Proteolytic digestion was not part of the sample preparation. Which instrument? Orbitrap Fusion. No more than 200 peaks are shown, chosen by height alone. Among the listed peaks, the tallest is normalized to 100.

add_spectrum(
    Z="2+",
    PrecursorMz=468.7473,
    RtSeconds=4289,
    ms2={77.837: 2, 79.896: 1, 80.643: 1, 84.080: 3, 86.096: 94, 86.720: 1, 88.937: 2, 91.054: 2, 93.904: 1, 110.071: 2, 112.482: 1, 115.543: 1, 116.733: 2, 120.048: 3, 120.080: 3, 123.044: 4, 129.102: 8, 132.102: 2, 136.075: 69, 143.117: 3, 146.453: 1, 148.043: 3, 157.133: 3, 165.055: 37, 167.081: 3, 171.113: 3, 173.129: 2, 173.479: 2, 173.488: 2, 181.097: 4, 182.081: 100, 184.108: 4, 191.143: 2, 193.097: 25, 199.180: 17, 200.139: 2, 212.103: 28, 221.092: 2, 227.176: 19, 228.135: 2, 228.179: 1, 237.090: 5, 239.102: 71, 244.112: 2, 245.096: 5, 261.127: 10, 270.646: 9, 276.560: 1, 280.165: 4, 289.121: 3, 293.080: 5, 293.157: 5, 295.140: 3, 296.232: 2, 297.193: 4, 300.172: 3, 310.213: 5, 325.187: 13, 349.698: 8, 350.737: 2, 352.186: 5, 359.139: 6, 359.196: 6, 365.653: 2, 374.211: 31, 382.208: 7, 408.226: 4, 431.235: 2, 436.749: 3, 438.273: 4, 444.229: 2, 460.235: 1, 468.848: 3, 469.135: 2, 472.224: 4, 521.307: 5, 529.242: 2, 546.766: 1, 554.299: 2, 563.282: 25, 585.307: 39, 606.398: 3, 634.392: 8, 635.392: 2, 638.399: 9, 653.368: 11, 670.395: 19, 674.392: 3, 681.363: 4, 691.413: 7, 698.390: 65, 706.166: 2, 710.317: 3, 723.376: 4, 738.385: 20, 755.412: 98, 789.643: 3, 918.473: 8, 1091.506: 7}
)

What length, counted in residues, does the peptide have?
The peptide has 8 residues.

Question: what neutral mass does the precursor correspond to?
935.480 Da, obtained as 2 × (m/z − 1.00728).

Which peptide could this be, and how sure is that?
ILM(ox)PNIGY
P(correct): 99%

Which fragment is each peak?
182.081 (y1), 239.102 (y2), 352.186 (y3), 563.282 (y5), 710.317 (y6), 227.176 (b2), 374.211 (b3), 585.307 (b5), 698.390 (b6), 755.412 (b7), 221.092 (y2-H2O), 310.213 (b3-CH4SO), 521.307 (b5-CH4SO), 634.392 (b6-CH4SO), 681.363 (b6-NH3), 691.413 (b7-CH4SO), 738.385 (b7-NH3), 199.180 (a2), 670.395 (a6), 436.749 (p-CH4SO^2+), 460.235 (p-NH3^2+), 143.117 (internal-IG-CO), 171.113 (internal-IG), 184.108 (internal-PN-CO), 200.139 (internal-NI-CO), 212.103 (internal-PN), 228.135 (internal-NI), 245.096 (internal-M(ox)P), 261.127 (internal-LM(ox)), 325.187 (internal-PNI), 359.139 (internal-M(ox)PN), 382.208 (internal-PNIG), 472.224 (internal-LM(ox)PN), 86.096 (imm(L/I)), 136.075 (imm(Y)), 228.179 (b2 iso1), 635.392 (b6-CH4SO iso1)